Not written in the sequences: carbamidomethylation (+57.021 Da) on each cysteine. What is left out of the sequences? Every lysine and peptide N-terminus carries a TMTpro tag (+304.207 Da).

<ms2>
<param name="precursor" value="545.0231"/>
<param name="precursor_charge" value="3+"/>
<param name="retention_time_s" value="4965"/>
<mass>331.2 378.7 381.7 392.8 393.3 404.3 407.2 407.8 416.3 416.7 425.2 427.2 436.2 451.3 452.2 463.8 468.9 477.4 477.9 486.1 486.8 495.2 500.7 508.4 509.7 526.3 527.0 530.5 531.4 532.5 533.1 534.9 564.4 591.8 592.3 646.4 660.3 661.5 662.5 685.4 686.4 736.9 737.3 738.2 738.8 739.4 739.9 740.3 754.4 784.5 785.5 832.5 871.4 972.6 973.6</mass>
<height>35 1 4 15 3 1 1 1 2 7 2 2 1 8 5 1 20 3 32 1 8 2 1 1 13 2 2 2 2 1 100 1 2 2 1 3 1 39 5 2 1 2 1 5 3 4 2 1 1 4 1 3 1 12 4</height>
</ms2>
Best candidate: LLPGVSTPLK
Certainty: firm, 99%
Formula: C64[13C]14H135N13[15N]4O19
Precursor mass error: +0.2 ppm
Matched intensity: 47%
Protein match: 3-isopropylmalate dehydrogenase (leuB, A0A291QGM3)
Taxon: Streptomyces formicae
Order not fixed by the main ion series: L1-L2, P3-V5
Fragment ions:
mz,ion
331.2,y_3^2
381.7,y_4^2
392.8,b_5^2
427.2,b_6-H2O^2
451.3,y_1
477.9,b_7-H2O^2
486.8,b_7^2
526.3,b_8-H2O^2
531.4,b_2
564.4,y_2
661.5,y_3
662.5,y_3 M+1
784.5,b_5
785.5,b_5 M+1
832.5,y_5-NH3
972.6,b_7
973.6,b_7 M+1

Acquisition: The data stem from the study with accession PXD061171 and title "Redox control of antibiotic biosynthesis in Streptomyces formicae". The sample comes from Streptomyces formicae. Experimental condition: material: whole-cell biomass; medium: SFM agar; time: 5 days growth. The peptides come from proteins digested with trypsin. Spectra were acquired by CID fragmentation; the instrument was Orbitrap Eclipse. Expect fragment mass errors of up to 0.5 m/z.